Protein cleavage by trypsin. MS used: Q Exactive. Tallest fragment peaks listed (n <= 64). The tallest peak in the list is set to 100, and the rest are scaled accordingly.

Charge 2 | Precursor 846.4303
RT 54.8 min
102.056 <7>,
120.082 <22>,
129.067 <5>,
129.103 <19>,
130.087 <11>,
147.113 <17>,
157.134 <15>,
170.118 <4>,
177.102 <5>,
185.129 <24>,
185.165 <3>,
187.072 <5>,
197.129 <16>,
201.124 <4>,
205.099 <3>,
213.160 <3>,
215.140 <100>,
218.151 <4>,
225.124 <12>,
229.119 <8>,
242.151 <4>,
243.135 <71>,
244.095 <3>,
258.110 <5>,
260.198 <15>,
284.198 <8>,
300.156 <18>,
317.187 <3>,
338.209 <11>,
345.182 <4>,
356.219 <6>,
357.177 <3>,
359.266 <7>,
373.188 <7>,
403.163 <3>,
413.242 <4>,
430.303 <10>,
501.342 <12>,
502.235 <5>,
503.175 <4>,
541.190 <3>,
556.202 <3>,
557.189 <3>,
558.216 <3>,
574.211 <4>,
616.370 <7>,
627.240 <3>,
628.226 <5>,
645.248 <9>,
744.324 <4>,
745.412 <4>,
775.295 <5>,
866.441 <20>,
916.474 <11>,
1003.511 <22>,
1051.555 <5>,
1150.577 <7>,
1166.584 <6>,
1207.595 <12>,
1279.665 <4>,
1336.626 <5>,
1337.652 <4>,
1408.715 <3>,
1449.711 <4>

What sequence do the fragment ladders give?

Precursor (2+) at m/z 846.4303: neutral mass 1690.846 Da.

y-ion ladder, read starting at the C-terminus, from H2O plus a proton (19.018):
y1 147.113: +128.095 = K
y2 260.198: +113.085 = L/I
y3 359.266: +99.068 = V
y4 430.303: +71.037 = A
y5 501.342: +71.039 = A
y6 616.370: +115.028 = D
y7 745.412: +129.042 = E
y9 916.474: +171.062 = a gap consistent with G + N
y10 1003.511: +87.037 = S
y11 1150.577: +147.066 = F
y12 1207.595: +57.018 = G
From the last y ion up to MH+: 484.26 = an unresolved gap

b series (read from the N-terminus; start 1.007, a proton):
b2 243.135: +242.128 = a gap consistent with E + L/I, or K + N
b3 356.219: +113.084 = L/I

Given the precursor mass, the b ion at 356.219 and the y ion at 1207.595 break bonds that are 129.05 apart: E

Putting the steps together: <gap 242.128>LEGFS<gap 171.062>EDAAVLK. This is not a full sequence. L = Leu or Ile.

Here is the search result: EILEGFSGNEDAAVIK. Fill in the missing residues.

The gap of 242.128 is EI, calculated 242.127.
The gap of 171.062 is GN, calculated 171.064.
Calculated mass 1690.841 Da; observed 1690.846 Da.

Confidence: confident
Fragment ions:
215.14  a2
243.14  b2
1003.51  y10
120.08  imm(F)
129.10  y1-H2O
300.16  internal-LEG
147.11  y1
260.20  y2
501.34  y5
1207.60  y12
225.12  b2-H2O
916.47  y9
130.09  y1-NH3
338.21  b3-H2O
430.30  y4
284.20  internal-AVI
1150.58  y11
102.06  a1
359.27  y3
616.37  y6
356.22  b3
187.07  internal-EG
258.11  internal-DAA
177.10  internal-GF-CO
413.24  internal-ILEG
242.15  internal-AAV
745.41  y7
357.18  internal-DAAV
185.17  internal-VI-CO
205.10  internal-GF
244.10  internal-NE
213.16  internal-VI